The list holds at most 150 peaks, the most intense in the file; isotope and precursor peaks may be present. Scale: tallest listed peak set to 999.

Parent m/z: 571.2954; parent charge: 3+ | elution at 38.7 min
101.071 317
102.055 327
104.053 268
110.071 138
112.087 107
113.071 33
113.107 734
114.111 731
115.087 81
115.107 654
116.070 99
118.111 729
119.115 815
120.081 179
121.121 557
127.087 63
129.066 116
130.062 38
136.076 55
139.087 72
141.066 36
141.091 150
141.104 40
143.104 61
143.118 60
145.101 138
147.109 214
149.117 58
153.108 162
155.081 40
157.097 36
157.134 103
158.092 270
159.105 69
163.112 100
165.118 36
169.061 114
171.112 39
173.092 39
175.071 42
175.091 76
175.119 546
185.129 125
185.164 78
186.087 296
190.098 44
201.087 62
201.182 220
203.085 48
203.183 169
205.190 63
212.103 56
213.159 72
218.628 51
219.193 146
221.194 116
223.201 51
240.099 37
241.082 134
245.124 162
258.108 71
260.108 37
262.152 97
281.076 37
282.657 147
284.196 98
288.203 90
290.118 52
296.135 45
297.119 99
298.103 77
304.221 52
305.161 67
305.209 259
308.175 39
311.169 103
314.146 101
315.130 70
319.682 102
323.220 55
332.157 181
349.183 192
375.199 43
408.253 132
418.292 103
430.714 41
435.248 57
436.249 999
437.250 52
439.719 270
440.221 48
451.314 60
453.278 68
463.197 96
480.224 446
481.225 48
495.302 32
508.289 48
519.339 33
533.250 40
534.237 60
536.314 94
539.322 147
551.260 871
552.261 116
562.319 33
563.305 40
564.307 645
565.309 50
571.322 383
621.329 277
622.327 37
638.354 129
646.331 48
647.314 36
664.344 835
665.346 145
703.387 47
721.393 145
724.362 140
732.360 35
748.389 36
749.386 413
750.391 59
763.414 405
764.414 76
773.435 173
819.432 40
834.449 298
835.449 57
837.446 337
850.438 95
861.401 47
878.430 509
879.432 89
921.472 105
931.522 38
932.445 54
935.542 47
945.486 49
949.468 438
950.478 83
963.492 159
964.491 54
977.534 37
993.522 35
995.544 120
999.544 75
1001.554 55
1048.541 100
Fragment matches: 101.071 is imm(Q), 102.055 is imm(E), 104.053 is imm(M), 112.087 is imm(R-NH3), 113.107 is reporter, 114.111 is reporter, 115.107 is reporter, 118.111 is reporter, 119.115 is reporter, 121.121 is reporter, 143.118 is int AV-CO, 157.134 is int LA-CO, 158.092 is y(1)-NH3, 171.112 is int AV, 173.092 is int EA-CO, 175.071 is int SS, 175.091 is int AM-CO, 175.119 is y(1), 185.129 is int LA, 185.164 is int VL-CO, 186.087 is int QG, 201.087 is int EA, 203.085 is int AM, 213.159 is int VL, 240.099 is int QE-H2O, 245.124 is y(2)-NH3, 258.108 is int QE, 262.152 is y(2), 284.196 is int AVL, 290.118 is int AMS, 297.119 is int GQE-H2O, 314.146 is int QGQ, 315.130 is int GQE, 332.157 is y(3)-NH3, 349.183 is y(3), 408.253 is a(1), 436.249 is b(1), 437.250 is b(1) iso1, 463.197 is y(4)-NH3, 480.224 is y(4), 481.225 is y(4) iso1, 533.250 is y(5)-H2O, 534.237 is y(5)-NH3, 536.314 is a(2), 551.260 is y(5), 552.261 is y(5) iso1, 564.307 is b(2), 565.309 is b(2) iso1, 621.329 is b(3), 622.327 is b(3) iso1, 646.331 is y(6)-H2O, 647.314 is y(6)-NH3, 664.344 is y(6), 665.346 is y(6) iso1, 721.393 is a(4), 732.360 is b(4)-NH3, 749.386 is b(4), 750.391 is b(4) iso1, 763.414 is y(7), 764.414 is y(7) iso1, 834.449 is y(8), 835.449 is y(8) iso1, 850.438 is a(5), 861.401 is b(5)-NH3, 878.430 is b(5), 879.432 is b(5) iso1, 921.472 is a(6), 932.445 is b(6)-NH3, 945.486 is y(9)-H2O, 949.468 is b(6), 950.478 is b(6) iso1, 963.492 is y(9), 964.491 is y(9) iso1, 1048.541 is b(7)
Candidate: [iTRAQ8plex]-MQGQEAVLAMSSR (confident, 99%)
Modified residues: an iTRAQ 8-plex tag on the N-terminus; Monoisotopic mass: 1710.8700 Da; Share of listed intensity explained: 70%; Backbone bonds with an ion: 12 of 12; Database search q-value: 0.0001; Observed mass: 1710.864 Da; Order taken from the database: none

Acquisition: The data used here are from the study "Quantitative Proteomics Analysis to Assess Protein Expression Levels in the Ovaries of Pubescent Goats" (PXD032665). The sample was obtained from Capra hircus. Sample details: strain: Anhui white goat; material: ovary; itraq mix: prepubertal and pubertal ovaries. The protease here was trypsin. Recorded on Q Exactive HF.